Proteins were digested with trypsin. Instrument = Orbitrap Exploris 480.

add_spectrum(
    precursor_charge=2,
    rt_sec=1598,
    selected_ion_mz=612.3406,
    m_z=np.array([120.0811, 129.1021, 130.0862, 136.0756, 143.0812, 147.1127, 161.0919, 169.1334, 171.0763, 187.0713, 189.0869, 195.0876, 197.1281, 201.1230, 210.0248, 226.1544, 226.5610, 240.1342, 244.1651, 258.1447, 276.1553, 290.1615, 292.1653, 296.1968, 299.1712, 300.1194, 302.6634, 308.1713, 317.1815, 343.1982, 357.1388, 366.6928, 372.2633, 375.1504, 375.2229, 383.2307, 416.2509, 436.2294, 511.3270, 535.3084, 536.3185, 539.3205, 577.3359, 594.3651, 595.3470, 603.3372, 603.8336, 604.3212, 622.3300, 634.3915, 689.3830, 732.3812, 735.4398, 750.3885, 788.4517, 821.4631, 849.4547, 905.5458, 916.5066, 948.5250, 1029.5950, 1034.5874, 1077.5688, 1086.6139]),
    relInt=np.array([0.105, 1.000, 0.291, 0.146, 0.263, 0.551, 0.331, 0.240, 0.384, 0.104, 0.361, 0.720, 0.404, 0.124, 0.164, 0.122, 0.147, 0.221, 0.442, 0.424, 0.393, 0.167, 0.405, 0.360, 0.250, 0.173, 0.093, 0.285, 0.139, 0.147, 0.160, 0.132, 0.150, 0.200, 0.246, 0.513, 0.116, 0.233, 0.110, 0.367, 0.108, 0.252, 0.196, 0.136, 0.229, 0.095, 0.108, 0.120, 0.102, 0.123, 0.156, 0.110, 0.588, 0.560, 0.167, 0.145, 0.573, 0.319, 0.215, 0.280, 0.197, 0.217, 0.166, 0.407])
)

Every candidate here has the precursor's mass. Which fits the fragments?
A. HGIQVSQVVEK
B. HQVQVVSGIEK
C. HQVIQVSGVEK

Option A.

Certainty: 99%
Interpreted peaks: 147.1127 y(1) | 276.1553 y(2) | 375.2229 y(3) | 689.3830 y(6) | 788.4517 y(7) | 916.5066 y(8) | 1029.5950 y(9) | 1086.6139 y(10) | 195.0876 b(2) | 308.1713 b(3) | 436.2294 b(4) | 622.3300 b(6) | 750.3885 b(7) | 849.4547 b(8) | 948.5250 b(9) | 1077.5688 b(10) | 129.1021 y(1)-H2O | 130.0862 y(1)-NH3 | 258.1447 y(2)-H2O | 290.1615 b(3)-H2O | 604.3212 b(6)-H2O | 302.6634 b(6)-H2O(2+) | 732.3812 b(7)-H2O | 366.6928 b(7)-H2O(2+) | 821.4631 a(8) | 603.3372 p-H2O(2+) | 299.1712 internal GIQ | 603.8336 p-H2O(2+) 13C